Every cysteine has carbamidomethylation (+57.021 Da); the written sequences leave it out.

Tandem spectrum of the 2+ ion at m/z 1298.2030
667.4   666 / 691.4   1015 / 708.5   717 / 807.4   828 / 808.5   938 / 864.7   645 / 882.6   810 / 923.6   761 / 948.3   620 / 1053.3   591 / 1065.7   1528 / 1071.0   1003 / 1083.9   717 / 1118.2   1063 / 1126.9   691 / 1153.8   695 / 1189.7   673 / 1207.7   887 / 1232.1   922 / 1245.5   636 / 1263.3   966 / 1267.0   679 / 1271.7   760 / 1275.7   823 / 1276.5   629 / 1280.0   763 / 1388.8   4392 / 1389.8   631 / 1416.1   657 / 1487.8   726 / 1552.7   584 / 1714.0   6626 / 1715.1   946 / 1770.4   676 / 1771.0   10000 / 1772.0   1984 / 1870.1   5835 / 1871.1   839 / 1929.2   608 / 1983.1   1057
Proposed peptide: NQVGLTIVGPEVPLIEGLVDEFEK
Estimated confidence: 90%
Modifications: none
Molecular formula: C118H191N27O38
Calculated mass: 2594.3843 Da
Explained intensity: 73%
Backbone bonds with an ion: 8 of 23
Precursor neutral mass: 2594.391 Da
Specificity: one end was not made by the enzyme
Ions assigned: 1771.0: y16; 1714.0: y15; 1870.1: y17; 1388.8: y12; 1772.0: y16 13C; 1065.7: y9; 1983.1: y18; 1715.1: y15 13C; 808.5: b8-NH3; 1207.7: b12; 1871.1: y17 13C; 807.4: b8-H2O; 882.6: b9; 1487.8: y13; 708.5: b7-H2O; 1189.7: b12-H2O; 667.4: y5; 864.7: b9-H2O; 1389.8: y12 13C; 1929.2: b19

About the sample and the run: The sample analysed here came from Bacillus subtilis subsp. subtilis str. 168. Protease: trypsin. Peptide fragmentation: CID. Low-resolution MS/MS; allow 0.5 m/z on fragment masses.